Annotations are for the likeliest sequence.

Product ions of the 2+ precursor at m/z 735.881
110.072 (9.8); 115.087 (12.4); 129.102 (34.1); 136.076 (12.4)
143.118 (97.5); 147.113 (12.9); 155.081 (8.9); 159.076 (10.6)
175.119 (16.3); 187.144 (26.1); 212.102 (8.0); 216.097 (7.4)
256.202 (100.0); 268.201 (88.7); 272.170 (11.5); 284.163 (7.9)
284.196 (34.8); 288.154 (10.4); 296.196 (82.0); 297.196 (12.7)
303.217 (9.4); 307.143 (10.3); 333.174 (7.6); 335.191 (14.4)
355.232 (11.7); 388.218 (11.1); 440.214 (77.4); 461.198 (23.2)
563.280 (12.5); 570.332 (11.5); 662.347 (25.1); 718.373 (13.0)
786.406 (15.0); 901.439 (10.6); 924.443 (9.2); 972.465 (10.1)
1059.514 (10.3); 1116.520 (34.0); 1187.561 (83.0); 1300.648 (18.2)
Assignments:
y1 +R: 175.119
y2 +P: 272.170
y8: 786.406
y10 +AD: 972.465
y11 +S: 1059.514
y12 +G: 1116.520
y13 +A: 1187.561
y14 +L: 1300.648
b2 +[Carbamidomethyl]-IL: 284.196
b3 +A: 355.232
b6 +GSA: 570.332
b9 +DSE: 901.439
a1: 143.118
a2: 256.202
int SA: 159.076
int AGS: 216.097
Assignment: [Carbamidomethyl]-ILAGSADSEGVAAPR (more likely than not)
Observed mass: 1469.747 Da

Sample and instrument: The sample was prepared from Homo sapiens. The sample was digested using trypsin. Spectra were acquired by HCD fragmentation; the instrument was Q Exactive HF.